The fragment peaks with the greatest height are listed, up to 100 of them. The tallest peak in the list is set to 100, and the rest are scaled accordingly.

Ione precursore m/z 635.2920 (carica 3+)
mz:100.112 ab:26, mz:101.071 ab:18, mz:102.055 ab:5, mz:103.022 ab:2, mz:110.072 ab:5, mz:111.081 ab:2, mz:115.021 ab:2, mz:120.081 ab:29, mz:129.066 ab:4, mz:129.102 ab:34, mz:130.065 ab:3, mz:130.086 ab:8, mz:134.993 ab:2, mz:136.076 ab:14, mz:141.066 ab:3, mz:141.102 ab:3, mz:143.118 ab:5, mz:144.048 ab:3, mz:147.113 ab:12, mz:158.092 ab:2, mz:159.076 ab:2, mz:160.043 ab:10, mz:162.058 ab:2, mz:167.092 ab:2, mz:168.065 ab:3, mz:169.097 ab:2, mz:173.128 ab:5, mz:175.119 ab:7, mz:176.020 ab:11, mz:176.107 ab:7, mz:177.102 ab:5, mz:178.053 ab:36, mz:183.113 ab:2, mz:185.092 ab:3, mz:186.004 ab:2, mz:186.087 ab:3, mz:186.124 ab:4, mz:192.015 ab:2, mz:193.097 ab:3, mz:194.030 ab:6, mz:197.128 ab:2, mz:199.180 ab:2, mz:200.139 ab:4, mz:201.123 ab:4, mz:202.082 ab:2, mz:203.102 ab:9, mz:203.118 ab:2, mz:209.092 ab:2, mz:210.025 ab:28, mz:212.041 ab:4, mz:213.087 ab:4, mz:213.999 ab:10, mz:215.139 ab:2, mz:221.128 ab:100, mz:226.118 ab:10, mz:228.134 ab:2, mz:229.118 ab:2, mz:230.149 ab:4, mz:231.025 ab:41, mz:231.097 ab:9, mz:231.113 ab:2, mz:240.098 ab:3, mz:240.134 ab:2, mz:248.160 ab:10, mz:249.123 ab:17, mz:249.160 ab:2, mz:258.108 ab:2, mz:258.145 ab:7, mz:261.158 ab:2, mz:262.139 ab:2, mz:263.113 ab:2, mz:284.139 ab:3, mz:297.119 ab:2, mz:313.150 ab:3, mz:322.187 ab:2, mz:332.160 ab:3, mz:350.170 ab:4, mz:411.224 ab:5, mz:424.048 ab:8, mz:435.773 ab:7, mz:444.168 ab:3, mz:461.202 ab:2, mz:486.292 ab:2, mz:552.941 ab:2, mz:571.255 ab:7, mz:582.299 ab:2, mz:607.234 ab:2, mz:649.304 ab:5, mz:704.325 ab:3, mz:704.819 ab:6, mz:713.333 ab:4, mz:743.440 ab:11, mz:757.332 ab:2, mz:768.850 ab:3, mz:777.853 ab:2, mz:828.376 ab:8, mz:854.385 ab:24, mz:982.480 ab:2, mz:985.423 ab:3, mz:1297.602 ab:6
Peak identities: imm Q (101.071), imm E (102.055), imm F (120.081), y1-H2O (129.102), y1-NH3 (130.086), imm Y (136.076), y1 (147.113), internal GGS (202.082), a2 (221.128), y2-H2O (230.149), b2-H2O (231.113), y2 (248.160), b2 (249.123), b3-H2O (332.160), b3 (350.170), y3 (411.224), internal PWC(cam) (444.168), b4-H2O (461.202), y4 (571.255), internal PWC(cam)Y (607.234), y11^2 (649.304), y12-H2O^2 (704.325), y12-NH3^2 (704.819), y12^2 (713.333), y5 (757.332), y13-H2O^2 (768.850), y13^2 (777.853), y14^2 (828.376), y6 (854.385), y7 (982.480), y11 (1297.602)
Candidate sequences:
1. TFTEQGGSNKPWC(cam)YTK (confidence 99%)
PTMs: carbamidomethylation on C13
Theoretical neutral mass: 1902.8570 Da
Mass error: -1.5 ppm
Share of listed intensity explained: 48%
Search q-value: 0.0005
Measured neutral mass: 1902.854 Da

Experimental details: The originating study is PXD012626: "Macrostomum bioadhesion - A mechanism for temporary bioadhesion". The sample is from Macrostomum lignano. Conditions of this sample: strain: DV1; material: adhesive footprints. The proteins underwent trypsin digestion. Acquisition: HCD on Q Exactive.